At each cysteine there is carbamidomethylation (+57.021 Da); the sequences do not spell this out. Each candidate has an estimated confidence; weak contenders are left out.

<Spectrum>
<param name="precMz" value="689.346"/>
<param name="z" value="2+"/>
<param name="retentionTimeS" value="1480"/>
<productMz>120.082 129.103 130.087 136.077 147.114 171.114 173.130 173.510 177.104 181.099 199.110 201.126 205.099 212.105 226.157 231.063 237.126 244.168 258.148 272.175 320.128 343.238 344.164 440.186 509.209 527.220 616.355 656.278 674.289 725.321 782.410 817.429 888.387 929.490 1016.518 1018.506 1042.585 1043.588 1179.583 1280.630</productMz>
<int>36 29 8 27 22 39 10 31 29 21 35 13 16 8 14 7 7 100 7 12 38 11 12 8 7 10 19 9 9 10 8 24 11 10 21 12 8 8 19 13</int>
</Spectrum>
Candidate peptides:
  PTYSFEYFVPK (99%)
Explained intensity: 63% | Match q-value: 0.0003 | Protein: Methylenetetrahydrofolate reductase 2 (MET13, P53128) | Position in protein: 17-27 | Stretches of unproven order: none
Peaks accounted for: 244.168 = y2; 171.114 = a2; 120.082 = immonium F; 199.110 = b2; 129.103 = y1-H2O; 136.077 = immonium Y; 147.114 = y1; 181.099 = b2-H2O; 1016.518 = y8; 1179.583 = y9; 226.157 = y2-H2O; 1280.630 = y10; 344.164 = b3-H2O; 888.387 = b7; 343.238 = y3; 725.321 = b6; 929.490 = y7; 527.220 = YSFE internal; 440.186 = FEY internal; 782.410 = y6; 130.087 = y1-NH3

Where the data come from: Biological source: Saccharomyces cerevisiae. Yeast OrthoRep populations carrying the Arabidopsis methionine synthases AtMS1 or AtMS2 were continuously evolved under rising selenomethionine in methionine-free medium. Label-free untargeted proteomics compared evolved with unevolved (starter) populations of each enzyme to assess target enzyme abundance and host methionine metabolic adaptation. Sample details: method: nano C18 LC, Orbitrap Fusion DDA, label-free. The proteins underwent trypsin digestion. Fragmentation | HCD.